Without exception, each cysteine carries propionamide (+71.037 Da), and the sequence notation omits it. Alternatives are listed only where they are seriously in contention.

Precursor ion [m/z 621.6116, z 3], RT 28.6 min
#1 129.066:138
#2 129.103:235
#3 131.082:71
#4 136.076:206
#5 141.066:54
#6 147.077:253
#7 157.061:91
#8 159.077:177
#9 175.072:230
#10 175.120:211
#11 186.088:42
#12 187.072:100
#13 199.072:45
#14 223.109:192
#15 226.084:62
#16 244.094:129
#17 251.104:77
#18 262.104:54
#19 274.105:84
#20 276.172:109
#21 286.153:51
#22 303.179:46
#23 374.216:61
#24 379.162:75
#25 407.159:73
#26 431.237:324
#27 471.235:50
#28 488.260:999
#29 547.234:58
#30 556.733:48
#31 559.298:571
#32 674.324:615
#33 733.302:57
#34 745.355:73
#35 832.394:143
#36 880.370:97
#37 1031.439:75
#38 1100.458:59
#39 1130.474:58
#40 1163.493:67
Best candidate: SSSYFKDSESADAGGAQR
Probability correct: 99%
PTMs: none
Elemental formula: C76H115N23O32
Calculated monoisotopic mass: 1861.8078 Da
Bond coverage: 12 of 17
Source protein: Sorting nexin-9 (SNX9, Q9Y5X1)
Location: 174-191
Species: Homo sapiens
Observed mass: 1861.813 Da
What each peak is: 175.12 (y1), 303.18 (y2), 374.22 (y3), 431.24 (y4), 488.26 (y5), 559.30 (y6), 674.32 (y7), 745.36 (y8), 832.39 (y9), 1163.49 (y12), 175.07 (b2), 262.10 (b3), 1031.44 (b9), 286.15 (y2-NH3), 471.24 (y5-NH3), 157.06 (b2-H2O), 244.09 (b3-H2O), 407.16 (b4-H2O), 1100.46 (b10-H2O), 147.08 (a2), 129.07 (internal AG), 131.08 (internal SA-CO), 141.07 (internal SA-H2O), 159.08 (internal SA), 186.09 (internal AGG), 187.07 (internal AD), 223.11 (internal SY-CO), 251.10 (internal SY), 274.11 (internal SAD), 276.17 (internal FK), 136.08 (imm. Y)

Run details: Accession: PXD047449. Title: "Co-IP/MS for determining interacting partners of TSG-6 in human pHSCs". The sample under study is from Homo sapiens. Experimental condition: material: primary hepatic stellate cells; treatment: recombinant His-tagged TSG-6; time: 2 h; extract: anti-His tag co-immunoprecipitation. Protein cleavage by trypsin. Spectra from Orbitrap Fusion, fragmentation method HCD.